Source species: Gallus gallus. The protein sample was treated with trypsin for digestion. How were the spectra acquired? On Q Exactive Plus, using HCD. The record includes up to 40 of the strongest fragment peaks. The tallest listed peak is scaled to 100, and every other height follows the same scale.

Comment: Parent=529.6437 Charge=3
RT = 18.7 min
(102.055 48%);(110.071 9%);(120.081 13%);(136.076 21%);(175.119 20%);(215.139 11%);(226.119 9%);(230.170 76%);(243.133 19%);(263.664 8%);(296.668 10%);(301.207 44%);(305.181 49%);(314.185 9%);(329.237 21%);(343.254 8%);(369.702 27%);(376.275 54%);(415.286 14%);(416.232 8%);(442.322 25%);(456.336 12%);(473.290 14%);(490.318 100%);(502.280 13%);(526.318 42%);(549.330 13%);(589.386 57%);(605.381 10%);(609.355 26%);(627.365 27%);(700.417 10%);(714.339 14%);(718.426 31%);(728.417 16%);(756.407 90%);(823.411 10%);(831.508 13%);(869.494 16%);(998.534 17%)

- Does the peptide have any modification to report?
  Yes, the peptide is modified: a TMT 6/10/11-plex tag on the N-terminus and a TMT 6/10/11-plex tag on K10.

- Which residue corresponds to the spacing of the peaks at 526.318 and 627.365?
  The gap is 101.047, which matches threonine (T), residue mass 101.048.

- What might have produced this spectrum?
  (+229.16)-APQTELEVNK(+229.16), near certain

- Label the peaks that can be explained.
  E immonium 102.055 | int EL-CO 215.139 | int PQ 226.119 | intact tag 230.170 | int EL 243.133 | b1 301.207 | y1 376.275 | y2-NH3 473.290 | y2 490.318 | b3 526.318 | y3 589.386 | b4-H2O 609.355 | b4 627.365 | y4-H2O 700.417 | y4 718.426 | a5 728.417 | b5 756.407 | y5 831.508 | b6 869.494 | b7 998.534

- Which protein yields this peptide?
  Endoglin (ENG, A0A8V1A786), residues 619 to 628; number of other genes with the same peptide: 1.